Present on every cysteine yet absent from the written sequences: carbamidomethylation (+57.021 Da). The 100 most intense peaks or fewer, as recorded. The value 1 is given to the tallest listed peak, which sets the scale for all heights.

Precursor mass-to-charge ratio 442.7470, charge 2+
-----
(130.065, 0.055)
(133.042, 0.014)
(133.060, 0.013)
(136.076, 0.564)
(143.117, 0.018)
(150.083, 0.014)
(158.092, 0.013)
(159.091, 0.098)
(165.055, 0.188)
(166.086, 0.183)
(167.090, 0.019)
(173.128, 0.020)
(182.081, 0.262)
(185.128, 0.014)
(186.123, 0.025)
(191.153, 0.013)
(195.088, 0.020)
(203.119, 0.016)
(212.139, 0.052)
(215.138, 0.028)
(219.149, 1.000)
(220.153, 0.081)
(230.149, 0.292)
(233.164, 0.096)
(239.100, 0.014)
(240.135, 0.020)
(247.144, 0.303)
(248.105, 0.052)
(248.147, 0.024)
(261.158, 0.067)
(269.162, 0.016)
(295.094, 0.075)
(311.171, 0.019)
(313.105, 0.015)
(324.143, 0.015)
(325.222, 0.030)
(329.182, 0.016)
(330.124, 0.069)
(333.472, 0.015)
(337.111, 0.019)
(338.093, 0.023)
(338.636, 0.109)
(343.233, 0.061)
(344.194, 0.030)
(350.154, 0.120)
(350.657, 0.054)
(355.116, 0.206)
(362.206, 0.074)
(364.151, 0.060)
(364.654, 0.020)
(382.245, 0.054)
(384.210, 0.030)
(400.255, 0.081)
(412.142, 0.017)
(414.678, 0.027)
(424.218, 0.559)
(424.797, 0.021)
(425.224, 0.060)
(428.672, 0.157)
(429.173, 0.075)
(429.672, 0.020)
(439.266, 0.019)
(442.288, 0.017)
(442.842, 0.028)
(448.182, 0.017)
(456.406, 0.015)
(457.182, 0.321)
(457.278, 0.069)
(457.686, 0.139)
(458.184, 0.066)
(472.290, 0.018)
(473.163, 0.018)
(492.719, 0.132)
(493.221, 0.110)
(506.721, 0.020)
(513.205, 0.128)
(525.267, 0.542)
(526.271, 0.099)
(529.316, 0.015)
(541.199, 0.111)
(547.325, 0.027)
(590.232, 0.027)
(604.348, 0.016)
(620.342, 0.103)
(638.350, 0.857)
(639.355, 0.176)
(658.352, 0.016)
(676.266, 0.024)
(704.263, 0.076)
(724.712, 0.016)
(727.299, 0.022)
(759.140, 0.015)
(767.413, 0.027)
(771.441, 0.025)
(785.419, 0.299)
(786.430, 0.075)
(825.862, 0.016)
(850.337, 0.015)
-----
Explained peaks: y1+ at 182.081 | y2+ at 239.100 | y4+ at 424.218 | y5+ at 525.267 | y6+ at 638.350 | y7+ at 785.419 | b2+ at 247.144 | y6-H2O+ at 620.342 | y7-H2O+ at 767.413 | y7-H2O++ at 384.210 | a2+ at 219.149 | KG internal at 186.123 | TK-H2O internal at 212.139 | LT internal at 215.138 | TK internal at 230.149 | FL-CO internal at 233.164 | FL internal at 261.158 | LTK-H2O internal at 325.222 | LTK internal at 343.233 | TKGG internal at 344.194 | FLT internal at 362.206 | LTKG internal at 400.255 | immonium Y at 136.076 | a2+ isotope at 220.153 | b2+ isotope at 248.147 | y4+ isotope at 425.224 | y5+ isotope at 526.271 | y6+ isotope at 639.355 | y7+ isotope at 786.430
ID: VFLTKGGY, 99%
Molecular formula: C43H65N9O11
Matched intensity: 63%
Bonds covered: 6 of 7
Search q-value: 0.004
Precursor neutral mass: 883.479 Da
Order not shown by the fragments: K5-G6

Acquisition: The peptides result from digestion with chymotrypsin. Spectra from Q Exactive, fragmentation method HCD.